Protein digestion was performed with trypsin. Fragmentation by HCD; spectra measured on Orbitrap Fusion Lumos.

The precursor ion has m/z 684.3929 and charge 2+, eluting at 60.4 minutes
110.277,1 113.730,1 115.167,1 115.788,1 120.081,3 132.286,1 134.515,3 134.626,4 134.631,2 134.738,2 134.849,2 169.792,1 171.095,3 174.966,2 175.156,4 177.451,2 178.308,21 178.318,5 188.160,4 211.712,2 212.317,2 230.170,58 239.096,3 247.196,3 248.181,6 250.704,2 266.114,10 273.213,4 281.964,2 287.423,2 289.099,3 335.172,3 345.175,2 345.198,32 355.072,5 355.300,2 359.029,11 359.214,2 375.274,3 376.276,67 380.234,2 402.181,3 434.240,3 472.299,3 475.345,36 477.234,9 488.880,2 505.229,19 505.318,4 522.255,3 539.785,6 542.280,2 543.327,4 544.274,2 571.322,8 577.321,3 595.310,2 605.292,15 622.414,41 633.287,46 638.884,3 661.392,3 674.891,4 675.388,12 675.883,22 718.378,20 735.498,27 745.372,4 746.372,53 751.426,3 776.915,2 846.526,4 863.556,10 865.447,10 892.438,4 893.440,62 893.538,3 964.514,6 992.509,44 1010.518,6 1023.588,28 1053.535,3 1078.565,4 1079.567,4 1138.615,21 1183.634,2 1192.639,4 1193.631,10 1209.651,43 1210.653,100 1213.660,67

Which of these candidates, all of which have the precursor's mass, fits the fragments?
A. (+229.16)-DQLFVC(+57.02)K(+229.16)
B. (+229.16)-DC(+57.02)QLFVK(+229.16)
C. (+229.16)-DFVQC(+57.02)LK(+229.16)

Option B: (+229.16)-DC(+57.02)QLFVK(+229.16). b and y ions matched to peaks: 4 for A, 12 for B and 4 for C.

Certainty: confident, 99%
What each peak is:
imm F	120.08
tag ion	230.17
int. C(+57.02)Q	289.10
b1	345.20
y1	376.28
int. C(+57.02)QL	402.18
y2	475.35
a2	477.23
b2	505.23
a3	605.29
y3	622.41
b3	633.29
prec-H2O++	675.39
prec-NH3++	675.88
a4	718.38
y4	735.50
b4	746.37
y5-NH3	846.53
y5	863.56
a5	865.45
b5	893.44
a6	964.51
b6	992.51
y6	1023.59